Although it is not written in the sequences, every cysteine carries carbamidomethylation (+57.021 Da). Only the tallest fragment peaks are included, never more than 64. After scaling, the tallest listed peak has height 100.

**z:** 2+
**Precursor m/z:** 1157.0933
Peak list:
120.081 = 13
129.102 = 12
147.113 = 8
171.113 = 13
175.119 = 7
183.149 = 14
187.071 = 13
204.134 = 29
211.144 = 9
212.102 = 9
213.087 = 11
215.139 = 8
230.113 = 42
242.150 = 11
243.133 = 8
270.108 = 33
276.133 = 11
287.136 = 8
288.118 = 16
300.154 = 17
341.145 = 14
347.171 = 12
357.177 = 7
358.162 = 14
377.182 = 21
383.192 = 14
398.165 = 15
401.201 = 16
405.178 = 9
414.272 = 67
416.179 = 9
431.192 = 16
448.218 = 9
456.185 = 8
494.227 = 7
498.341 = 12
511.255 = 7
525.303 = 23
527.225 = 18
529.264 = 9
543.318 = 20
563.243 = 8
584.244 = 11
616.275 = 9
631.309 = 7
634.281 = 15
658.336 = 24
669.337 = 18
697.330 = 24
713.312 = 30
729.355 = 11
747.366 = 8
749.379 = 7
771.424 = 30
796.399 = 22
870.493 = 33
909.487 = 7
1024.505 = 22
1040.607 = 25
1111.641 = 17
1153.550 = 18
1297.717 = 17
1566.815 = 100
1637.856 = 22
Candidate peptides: {"IGETQFAPGDWAGIVLDEPIGK": 0.99}
Theoretical neutral mass: 2312.1689 Da
Precursor mass error: +1.4 ppm
Bonds covered: 16 of 21
Precursor neutral mass: 2312.172 Da
Cleavage: one end was not made by the enzyme
Order not shown by the fragments: I1-G2, P8-D10, G13-I14, P19-I20
Identified fragments: 120.081 [immonium F]; 129.102 [y1-H2O]; 147.113 [y1]; 171.113 [b2]; 183.149 [internal PI-CO]; 187.071 [internal GE]; 204.134 [y2]; 211.144 [internal PI]; 212.102 [internal TQ-H2O]; 230.113 [internal TQ]; 242.150 [internal AGI]; 270.108 [internal PGD]; 276.133 [internal QF]; 288.118 [internal GET]; 300.154 [b3]; 341.145 [internal APGD]; 347.171 [internal QFA]; 358.162 [internal LDE]; 377.182 [internal TQF]; 383.192 [b4-H2O]; 401.201 [b4]; 414.272 [y4]; 416.179 [internal GETQ]; 448.218 [internal TQFA]; 456.185 [internal PGDW]; 511.255 [b5-H2O]; 525.303 [y5-H2O]; 527.225 [internal PGDWA]; 529.264 [b5]; 543.318 [y5]; 584.244 [internal PGDWAG]; 658.336 [y6]; 729.355 [b7-H2O]; 747.366 [b7]; 771.424 [y7]; 870.493 [y8]; 1040.607 [y10]; 1111.641 [y11]; 1297.717 [y12]; 1566.815 [y15]; 1637.856 [y16]

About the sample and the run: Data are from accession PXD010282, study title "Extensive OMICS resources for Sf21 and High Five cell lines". Species in the dataset: Spodoptera frugiperda and Trichoplusia ni. Sample conditions: strain: Sf21; material: cells; extract: tryptic peptides, high pH reversed-phase prefractionated; method: MaxQuant Andromeda peak list, HCD FTMS. The proteins had been digested by trypsin. Multiply charged fragments may be listed at their singly charged m/z, since the data were charge-deconvoluted.